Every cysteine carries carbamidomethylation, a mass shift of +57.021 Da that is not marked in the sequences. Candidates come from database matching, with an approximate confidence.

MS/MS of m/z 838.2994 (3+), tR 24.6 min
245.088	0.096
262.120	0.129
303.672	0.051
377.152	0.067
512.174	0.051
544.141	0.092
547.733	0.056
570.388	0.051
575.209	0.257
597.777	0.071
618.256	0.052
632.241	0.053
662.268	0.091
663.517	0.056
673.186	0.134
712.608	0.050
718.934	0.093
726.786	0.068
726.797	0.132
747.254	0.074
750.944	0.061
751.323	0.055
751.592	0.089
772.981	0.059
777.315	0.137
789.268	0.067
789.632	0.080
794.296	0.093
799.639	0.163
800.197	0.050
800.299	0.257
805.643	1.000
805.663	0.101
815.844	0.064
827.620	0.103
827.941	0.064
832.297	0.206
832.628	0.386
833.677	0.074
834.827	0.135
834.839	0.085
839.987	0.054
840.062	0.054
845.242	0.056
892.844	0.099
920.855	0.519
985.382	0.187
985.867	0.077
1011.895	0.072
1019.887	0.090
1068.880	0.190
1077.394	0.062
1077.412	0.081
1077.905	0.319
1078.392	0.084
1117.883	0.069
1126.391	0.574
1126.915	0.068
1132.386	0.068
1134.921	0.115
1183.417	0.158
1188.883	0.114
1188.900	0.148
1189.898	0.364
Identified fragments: 303.672 -> y4(2+); 662.268 -> y9(2+); 726.797 -> y10(2+) +E; 777.315 -> y11(2+) +T; 834.827 -> y12(2+) +D; 920.855 -> y14(2+) +GD; 985.382 -> y15(2+) +E; 1068.880 -> y16(2+) +S(+79.97); 1126.391 -> y17(2+) +D; 1183.417 -> y18(2+) +N; 262.120 -> b2 +FN; 377.152 -> b3 +D; 544.141 -> b4 +S(+79.97); 673.186 -> b5 +E; 845.242 -> b7 +GD; 1019.887 -> y16-98(2+); 1077.394 -> y17-98(2+); 1117.883 -> y17-17(2+); 245.088 -> b2-17; 575.209 -> b5-98; 632.241 -> b6-98; 747.254 -> b7-98; 805.643 -> p-98(3+); 832.297 -> p-18(3+); 832.628 -> p-17(3+)
Peptide matches:
  FNDS(+79.97)EGDDTEETEDY(+79.97)RQFR, 0.99
Modified residues: phosphorylation on S4 and phosphorylation on Y15; Formula: C97H139N27O48P2; Bonds covered: 10 of 18; Organism: Homo sapiens; Measured neutral mass: 2511.876 Da; Residues whose order the peaks leave open: G6-D7, E11-Y15, R16-R19

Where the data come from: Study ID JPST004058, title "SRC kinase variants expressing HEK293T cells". Sample source (organism): Homo sapiens. The sample: strain: HEK293T; material: cell lysate; extract: TiO2 phosphopeptide enrichment. Peptides were produced with trypsin as the protease.